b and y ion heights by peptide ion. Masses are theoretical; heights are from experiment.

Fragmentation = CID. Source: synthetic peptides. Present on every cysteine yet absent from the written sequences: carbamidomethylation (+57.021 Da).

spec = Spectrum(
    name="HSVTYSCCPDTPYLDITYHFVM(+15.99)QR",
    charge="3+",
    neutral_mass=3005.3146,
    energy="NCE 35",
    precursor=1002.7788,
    m_z=[900.443,1391.619,1210.029,1210.604,849.919,833.409,1342.085,1291.561,1207.451,957.956,696.350,1308.498,1325.631,1097.520,1086.498,801.393,549.263,549.281,1229.528,784.811,605.805,1166.513,654.753,898.866,703.279,675.310,1416.609,835.340,1698.831,1279.062,588.278,995.371,663.319,450.213,1438.715,1435.135,1568.615,1092.424,604.229,546.716,498.189,498.740,417.208,1352.579,425.214,418.174,1796.725,1799.879,1405.551,324.167,1601.778,841.353,303.178,338.158,348.679,996.472,1914.906,1681.698,1005.932,294.642],
    y=[100,89,89,81,59,55,54,54,48,43,43,41,39,36,34,33,32,32,29,26,25,23,22,20,20,20,19,18,16,16,16,15,13,13,13,12,11,11,11,11,10,10,9,9,8,7,6,6,6,6,5,4,4,2,2,2,1,1,1,1],
    ann=["y14²⁺","y22²⁺","y19²⁺","y9","y13²⁺","y6","y21²⁺","y20²⁺","b10","y15²⁺","y5","b11","y10","y8","y17²⁺","y12²⁺","y8²⁺","y4","b20²⁺","b13²⁺","y9²⁺","y18²⁺","b11²⁺","b15²⁺","b12²⁺","b6","b23²⁺","b7","y13","b21²⁺","b5","b8","y10²⁺","y3","y11","y23²⁺","b13","b9","b10²⁺","b9²⁺","b8²⁺","y7²⁺","y6²⁺","b22²⁺","b4","b7²⁺","b15","y14","b12","b3","y12","b14²⁺","y2","b6²⁺","y5²⁺","y7","y15","b14","b17²⁺","b5²⁺"]
)

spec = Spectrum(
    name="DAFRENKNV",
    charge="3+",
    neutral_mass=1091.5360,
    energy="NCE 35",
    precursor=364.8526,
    m_z=[453.743,488.236,187.071,380.209,489.262,431.214,334.140,490.241,118.086,474.267,310.145,603.310,232.129,360.224,861.421],
    y=[100,17,16,7,4,3,2,1,1,1,1,1,1,1,1],
    ann=["y7²⁺","b8²⁺","b2","y6²⁺","y8²⁺","b7²⁺","b3","b4","y1","y4","b5²⁺","y5","y2","y3","b7"]
)

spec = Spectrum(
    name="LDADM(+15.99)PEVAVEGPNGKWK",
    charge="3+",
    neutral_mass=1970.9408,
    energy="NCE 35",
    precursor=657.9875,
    m_z=[872.422,705.872,779.390,836.904,229.118,562.218,393.716,415.182,786.426,300.155,915.468,729.404,507.772,632.352,958.419,788.313,543.291,458.238,887.382,913.425,1014.537,1186.530,333.192,1085.574,1057.487,518.309,820.385,365.206,1243.551,231.147,1410.738,1184.642,657.346],
    y=[100,87,50,33,9,8,5,5,4,4,3,3,3,3,3,2,2,2,2,2,1,1,1,1,1,1,1,1,1,1,1,1,1],
    ann=["y16²⁺","y13²⁺","y14²⁺","y15²⁺","b2","b5","y7²⁺","b4","y7","b3","y8","y6","y9²⁺","y5","b9","b7","y10²⁺","y8²⁺","b8","b17²⁺","y9","b11","y2","y10","b10","y4","b16²⁺","y6²⁺","b12","y3²⁺","y13","y11","y12²⁺"]
)

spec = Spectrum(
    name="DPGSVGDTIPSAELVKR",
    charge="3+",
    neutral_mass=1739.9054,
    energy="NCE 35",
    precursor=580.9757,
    m_z=[643.359,692.893,764.920,450.269,644.409,736.409,899.531,557.335,357.140,456.209,614.848,842.389,729.305,513.230,213.087,270.108,515.366,506.811,358.227,402.282,802.478,628.257,715.446,303.214,258.187,175.119,783.904,1226.554,813.446,939.442,1113.663,1026.474,1012.615,1097.511,1339.638],
    y=[100,58,33,30,25,20,15,13,13,11,11,7,6,5,4,4,3,3,3,2,2,2,2,1,1,1,1,1,1,1,1,1,1,1,1],
    ann=["y12²⁺","y13²⁺","y15²⁺","y8²⁺","y5","y14²⁺","y8","y10²⁺","b4","b5","y11²⁺","b9","b8","b6","b2","b3","y4","y9²⁺","y6²⁺","y3","y7","b7","y6","y2","y4²⁺","y1","b16²⁺","b13","y16²⁺","b10","y10","b11","y9","b12","b14"]
)

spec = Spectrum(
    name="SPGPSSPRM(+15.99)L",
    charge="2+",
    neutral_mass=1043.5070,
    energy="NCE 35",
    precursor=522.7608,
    m_z=[430.718,479.245,402.208,860.429,532.291,803.408,706.355,619.323,242.114,185.092,457.213,426.198,279.137,766.384,339.166,353.681,957.482,435.238,383.696,310.165,913.420],
    y=[100,62,42,39,38,28,24,23,16,9,6,3,2,2,2,2,2,2,1,1,1],
    ann=["y8²⁺","y9²⁺","y7²⁺","y8","y4","y7","y6","y5","b3","b2","b9²⁺","b5","y2","b8","b4","y6²⁺","y9","y3","b8²⁺","y5²⁺","b9"]
)

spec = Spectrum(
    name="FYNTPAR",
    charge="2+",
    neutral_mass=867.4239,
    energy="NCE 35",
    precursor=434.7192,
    m_z=[558.299,311.139,343.209,444.257,526.230,721.363,175.119,694.320,361.185,246.156,279.653,623.282],
    y=[100,43,21,17,11,5,2,1,1,1,1,1],
    ann=["y5","b2","y3","y4","b4","y6","y1","b6","y6²⁺","y2","y5²⁺","b5"]
)

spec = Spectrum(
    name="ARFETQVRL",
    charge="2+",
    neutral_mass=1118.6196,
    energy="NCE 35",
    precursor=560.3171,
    m_z=[504.257,494.770,616.378,892.489,733.363,832.431,745.420,228.146,387.271,515.330,605.304,524.799,288.203,416.719,367.185,375.214,303.156,258.169,988.532],
    y=[100,12,8,7,4,4,2,2,1,1,1,1,1,1,1,1,1,1,1],
    ann=["b4","b8²⁺","y5","y7","b6","b7","y6","b2","y3","y4","b5","y8²⁺","y2","b7²⁺","b6²⁺","b3","b5²⁺","y4²⁺","b8"]
)

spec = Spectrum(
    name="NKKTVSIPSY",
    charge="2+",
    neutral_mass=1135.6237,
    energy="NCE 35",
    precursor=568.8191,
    m_z=[366.166,771.472,478.282,269.113,894.493,479.250,658.388,434.766,511.798,243.145,472.288,182.081,371.240,665.350,955.557,868.525,766.398,447.750,386.240,571.356,1022.588,286.182],
    y=[100,94,12,9,8,5,5,4,3,3,2,2,1,1,1,1,1,1,1,1,1,1],
    ann=["y3","b7","b9²⁺","y2","y8","y4","b6","b8²⁺","y9²⁺","b2","b4","y1","b3","y6","b9","b8","y7","y8²⁺","b7²⁺","b5","y9","b5²⁺"]
)

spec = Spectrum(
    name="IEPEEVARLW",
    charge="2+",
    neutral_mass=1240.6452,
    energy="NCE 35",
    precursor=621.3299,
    m_z=[500.267,999.526,924.479,1037.563,243.134,318.181,474.282,545.319,519.285,697.340,598.272,773.430,768.377,205.097,644.388,462.743,564.788,469.229,902.473,1128.568,340.187],
    y=[100,15,5,5,4,3,3,3,2,2,2,2,2,2,1,1,1,1,1,1,1],
    ann=["y8²⁺","y8","b8","b9","b2","y2","y3","y4","b9²⁺","b6","b5","y6","b7","y1","y5","b8²⁺","y9²⁺","b4","y7","y9","b3"]
)

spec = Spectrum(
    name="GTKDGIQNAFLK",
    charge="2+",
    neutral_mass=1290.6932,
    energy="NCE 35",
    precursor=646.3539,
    m_z=[1005.536,567.319,890.509,720.404,402.198,1145.595,572.304,592.345,1032.511,407.265,833.488,260.197,885.442,478.302,617.843,700.362,573.301,814.405,1133.631,287.171,459.220,503.272,443.225,516.759,417.248],
    y=[100,89,84,48,32,28,24,20,17,15,12,12,11,10,9,8,6,5,5,5,4,2,2,1,1],
    ann=["y9","y10²⁺","y8","y6","b4","b11","b6","y5","b10","y3","y7","y2","b9","y4","y11²⁺","b7","b11²⁺","b8","y10","b3","b5","y9²⁺","b9²⁺","b10²⁺","y7²⁺"]
)